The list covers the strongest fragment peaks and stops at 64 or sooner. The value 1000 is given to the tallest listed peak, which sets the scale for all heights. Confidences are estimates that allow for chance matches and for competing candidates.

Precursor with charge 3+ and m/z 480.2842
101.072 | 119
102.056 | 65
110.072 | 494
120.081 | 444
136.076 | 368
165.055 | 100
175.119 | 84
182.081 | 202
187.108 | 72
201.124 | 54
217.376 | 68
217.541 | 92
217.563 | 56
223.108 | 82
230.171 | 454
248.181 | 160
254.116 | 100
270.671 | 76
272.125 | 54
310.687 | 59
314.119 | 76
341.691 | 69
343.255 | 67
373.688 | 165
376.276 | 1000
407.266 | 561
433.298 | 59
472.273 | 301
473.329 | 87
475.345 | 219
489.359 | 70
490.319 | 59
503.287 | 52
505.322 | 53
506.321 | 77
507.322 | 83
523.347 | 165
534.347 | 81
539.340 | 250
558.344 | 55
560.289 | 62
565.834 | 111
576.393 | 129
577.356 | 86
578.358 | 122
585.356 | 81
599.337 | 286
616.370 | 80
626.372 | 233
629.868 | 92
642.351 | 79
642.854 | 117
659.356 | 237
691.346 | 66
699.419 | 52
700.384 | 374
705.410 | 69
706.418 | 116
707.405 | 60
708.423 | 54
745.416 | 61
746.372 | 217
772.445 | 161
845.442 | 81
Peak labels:
376.276,y1 +K(tmt)
539.340,y2 +Y
626.372,y3 +S
472.273,b2 +(tmt)-NQ
585.356,b3 +I
700.384,b4 +D
101.072,immonium Q
136.076,immonium Y
230.171,intact tag
Possible identities:
1) (tmt)-NQIDLSYK(tmt) (confidence 0.99)
Modified residues: a TMT 6/10/11-plex tag on the N-terminus and a TMT 6/10/11-plex tag on K8
Chemical formula: C59[13C]8H109N13[15N]2O19
Calculated mass: 1437.8233 Da
Precursor error: +5.2 ppm
Bond coverage: 6 of 7
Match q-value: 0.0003
Protein: FKBP-associated protein, isoform CRA_a (Glmn, A6KPI8)
Precursor neutral mass: 1437.831 Da
Residues whose order the peaks leave open: N1-Q2

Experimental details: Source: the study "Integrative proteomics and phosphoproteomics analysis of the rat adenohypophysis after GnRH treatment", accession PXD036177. Taxon: Rattus norvegicus. The proteins were cleaved with trypsin. Instrument and fragmentation method: Q Exactive HF, HCD.